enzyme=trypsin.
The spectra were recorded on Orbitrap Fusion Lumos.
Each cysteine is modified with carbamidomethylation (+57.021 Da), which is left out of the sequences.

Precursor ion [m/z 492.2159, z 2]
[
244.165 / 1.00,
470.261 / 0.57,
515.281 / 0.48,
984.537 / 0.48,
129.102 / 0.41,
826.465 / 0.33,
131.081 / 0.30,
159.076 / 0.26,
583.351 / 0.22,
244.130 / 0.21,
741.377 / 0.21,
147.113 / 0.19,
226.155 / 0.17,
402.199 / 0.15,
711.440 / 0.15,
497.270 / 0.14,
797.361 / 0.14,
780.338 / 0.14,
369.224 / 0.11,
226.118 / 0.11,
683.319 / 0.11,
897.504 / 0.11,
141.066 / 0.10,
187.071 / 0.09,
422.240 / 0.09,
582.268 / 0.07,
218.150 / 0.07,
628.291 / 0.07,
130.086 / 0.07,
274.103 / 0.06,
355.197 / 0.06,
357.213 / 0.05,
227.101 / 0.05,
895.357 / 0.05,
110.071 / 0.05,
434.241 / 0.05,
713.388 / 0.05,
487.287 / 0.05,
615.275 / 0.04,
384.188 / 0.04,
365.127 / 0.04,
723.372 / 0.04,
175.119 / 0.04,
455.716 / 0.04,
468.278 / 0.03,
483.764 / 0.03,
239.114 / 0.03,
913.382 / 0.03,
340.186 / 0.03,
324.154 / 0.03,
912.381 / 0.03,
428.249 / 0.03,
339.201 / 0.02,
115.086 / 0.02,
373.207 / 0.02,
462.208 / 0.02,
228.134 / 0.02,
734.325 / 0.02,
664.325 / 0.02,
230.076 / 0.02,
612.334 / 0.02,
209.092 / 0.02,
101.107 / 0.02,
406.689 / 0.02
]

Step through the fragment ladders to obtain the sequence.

The neutral mass of the precursor (m/z 492.2159, 2+) is 982.417 Da.

From a start of water plus a proton (19.018), the y ions read from the C-terminal end:
y1 147.113: +128.095 = K
y2 218.150: +71.037 = A
y4 422.240: +204.090 = a gap that may be F + G (this step gives no order)
y5 582.268: +160.028 = C(+57.02)
y6 683.319: +101.051 = T
y7 797.361: +114.042 = N
y8 912.381: +115.020 = D
From the last y ion to the intact peptide (MH+): 71.04 = A

That gives ADNTC(204.090 Da)AK; these steps do not settle the rest.

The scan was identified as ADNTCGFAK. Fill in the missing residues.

204.090 = GF (calculated 204.090)
The peptide's calculated mass is 982.418 Da.

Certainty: 99%
Annotation: y1 at 147.113; y2 at 218.150; y4 at 422.240; y5 at 582.268; y6 at 683.319; y7 at 797.361; y8 at 912.381; b2 at 187.071; y1-H2O at 129.102; y1-NH3 at 130.086; y7-NH3 at 780.338; y8-NH3 at 895.357; a2 at 159.076; imm(K) at 101.107; y8 iso1 at 913.382